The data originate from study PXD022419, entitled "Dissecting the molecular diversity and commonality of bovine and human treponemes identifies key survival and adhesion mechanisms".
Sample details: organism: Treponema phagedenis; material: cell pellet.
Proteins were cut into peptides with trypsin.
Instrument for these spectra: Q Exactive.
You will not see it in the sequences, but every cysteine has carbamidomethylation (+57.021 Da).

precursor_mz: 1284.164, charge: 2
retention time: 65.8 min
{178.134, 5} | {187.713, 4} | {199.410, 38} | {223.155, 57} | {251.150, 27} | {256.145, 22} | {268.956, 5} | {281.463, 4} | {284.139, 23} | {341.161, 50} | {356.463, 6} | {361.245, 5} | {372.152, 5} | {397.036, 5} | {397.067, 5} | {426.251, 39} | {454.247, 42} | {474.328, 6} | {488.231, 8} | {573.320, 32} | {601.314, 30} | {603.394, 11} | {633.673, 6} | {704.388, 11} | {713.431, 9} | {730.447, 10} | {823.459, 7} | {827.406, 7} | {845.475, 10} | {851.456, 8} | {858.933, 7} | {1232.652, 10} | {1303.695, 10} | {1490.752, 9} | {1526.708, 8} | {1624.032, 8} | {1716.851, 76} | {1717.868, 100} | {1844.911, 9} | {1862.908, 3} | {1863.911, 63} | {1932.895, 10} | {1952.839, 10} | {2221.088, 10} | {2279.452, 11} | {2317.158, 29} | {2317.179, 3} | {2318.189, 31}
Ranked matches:
1. HIPWGIFPETSAGSIEDQQITLK: 90%
Calculated mass: 2566.3068 Da; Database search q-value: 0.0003; Order not shown by the fragments: H1-I2, P3-I6, P8-E9, T10-E16, T21-K23
Peak labels:
361.245: y3
474.328: y4
730.447: y6
845.475: y7
1490.752: y14
1716.851: y16
858.933: y16^2
1863.911: y17
2317.179: y21
251.150: b2
704.388: b6
851.456: b7
713.431: y6-NH3
223.155: a2
823.459: a7
341.161: int(PWG)
372.152: int(DQQ)
454.247: int(IPWG)
601.314: int(PWGIF)
1717.868: y16 M+1